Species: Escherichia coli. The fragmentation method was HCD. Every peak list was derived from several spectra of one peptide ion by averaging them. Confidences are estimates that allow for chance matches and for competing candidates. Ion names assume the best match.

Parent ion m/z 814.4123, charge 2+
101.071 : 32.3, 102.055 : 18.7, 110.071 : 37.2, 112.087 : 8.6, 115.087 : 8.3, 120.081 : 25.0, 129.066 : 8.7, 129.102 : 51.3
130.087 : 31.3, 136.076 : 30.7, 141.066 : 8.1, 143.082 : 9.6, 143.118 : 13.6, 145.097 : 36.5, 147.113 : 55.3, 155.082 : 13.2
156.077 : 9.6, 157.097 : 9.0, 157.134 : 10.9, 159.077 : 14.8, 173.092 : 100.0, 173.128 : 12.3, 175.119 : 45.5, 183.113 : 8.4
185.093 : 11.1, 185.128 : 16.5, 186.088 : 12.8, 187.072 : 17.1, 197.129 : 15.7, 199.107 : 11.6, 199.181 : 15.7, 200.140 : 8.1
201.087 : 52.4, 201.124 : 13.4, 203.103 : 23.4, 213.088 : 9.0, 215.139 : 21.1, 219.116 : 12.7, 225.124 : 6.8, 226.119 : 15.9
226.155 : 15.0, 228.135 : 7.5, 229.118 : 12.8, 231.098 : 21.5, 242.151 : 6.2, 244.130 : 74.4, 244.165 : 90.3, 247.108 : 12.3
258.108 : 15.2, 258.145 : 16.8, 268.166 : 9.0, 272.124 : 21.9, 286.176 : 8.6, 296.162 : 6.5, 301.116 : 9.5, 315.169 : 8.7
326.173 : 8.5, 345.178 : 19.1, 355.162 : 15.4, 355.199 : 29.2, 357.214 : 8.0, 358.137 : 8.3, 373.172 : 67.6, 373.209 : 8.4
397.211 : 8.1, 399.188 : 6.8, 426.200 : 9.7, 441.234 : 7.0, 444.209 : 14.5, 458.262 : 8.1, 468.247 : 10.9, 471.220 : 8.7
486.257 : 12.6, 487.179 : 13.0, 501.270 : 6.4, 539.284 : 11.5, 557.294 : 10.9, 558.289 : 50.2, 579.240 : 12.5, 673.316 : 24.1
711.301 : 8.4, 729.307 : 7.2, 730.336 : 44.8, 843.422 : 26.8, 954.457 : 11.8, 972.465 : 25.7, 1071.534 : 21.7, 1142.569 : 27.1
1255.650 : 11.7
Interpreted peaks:
  147.11 y1 +K
  244.17 y2 +P
  373.21 y3 +E
  501.27 y4 +Q
  558.29 y5 +G
  673.32 y6 +N[+0.9840]
  730.34 y7 +G
  843.42 y8 +L
  972.47 y9 +E
  1071.53 y10 +V
  1142.57 y11 +A
  173.09 b2 +TA
  244.13 b3 +A
  373.17 b4 +E
  486.26 b5 +I
  557.29 b6 +A
  129.10 y1-H2O
  130.09 y1-NH3
  226.16 y2-H2O
  355.20 y3-H2O
  954.46 y9-H2O
  155.08 b2-H2O
  226.12 b3-H2O
  355.16 b4-H2O
  468.25 b5-H2O
  539.28 b6-H2O
  145.10 a2
  345.18 a4
  458.26 a5
  115.09 AA-CO internal
  143.08 AA internal
  157.13 IA-CO internal
  185.13 IA internal
  186.09 GQ internal
  201.09 AE internal
  201.12 VE-CO internal
  229.12 VE internal
  258.11 QE internal
  272.12 AAE internal
  301.12 N[+0.9840]GQ internal
  358.14 GN[+0.9840]GQ internal
  101.07 imm(Q)
  102.06 imm(E)
Candidate peptides: {"TAAEIAVELGN[+0.9840]GQEPK": "confident, 99%"}
Mods: deamidation on N11 | Intensity explained: 66% | Bonds covered: 14 of 15 | Source protein: D-xylose-binding periplasmic protein (xylF, P37387) | Organism: Escherichia coli | Residues whose order the peaks leave open: T1-A2